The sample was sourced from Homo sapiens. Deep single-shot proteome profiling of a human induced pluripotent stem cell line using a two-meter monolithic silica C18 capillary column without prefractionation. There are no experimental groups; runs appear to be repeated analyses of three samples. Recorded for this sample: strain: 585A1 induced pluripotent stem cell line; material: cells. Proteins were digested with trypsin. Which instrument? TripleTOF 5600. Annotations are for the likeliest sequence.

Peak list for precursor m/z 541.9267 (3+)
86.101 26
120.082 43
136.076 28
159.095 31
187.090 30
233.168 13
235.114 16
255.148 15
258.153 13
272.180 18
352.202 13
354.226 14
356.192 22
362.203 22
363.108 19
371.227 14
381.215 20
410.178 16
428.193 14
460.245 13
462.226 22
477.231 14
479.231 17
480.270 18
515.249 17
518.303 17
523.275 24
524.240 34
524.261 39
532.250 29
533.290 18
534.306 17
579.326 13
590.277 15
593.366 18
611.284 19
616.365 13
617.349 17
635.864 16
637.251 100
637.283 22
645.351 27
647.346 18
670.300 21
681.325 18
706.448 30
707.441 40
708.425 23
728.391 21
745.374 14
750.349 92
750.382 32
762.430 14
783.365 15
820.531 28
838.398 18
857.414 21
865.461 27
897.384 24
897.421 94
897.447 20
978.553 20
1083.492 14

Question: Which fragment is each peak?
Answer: y3 +SQK = 362.203 | y4 +D = 477.231 | y5 +C(cam) = 637.251 | y6 +L = 750.349 | y7 +F = 897.421 | y8 +W = 1083.492 | b4 = 428.193 | y9-NH3++ = 590.277 | b4-H2O = 410.178 | b5-NH3 = 524.240 | int. QNL = 356.192 | imm F = 120.082

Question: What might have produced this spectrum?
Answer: QGQNLWFLC(cam)DSQK, probability 0.99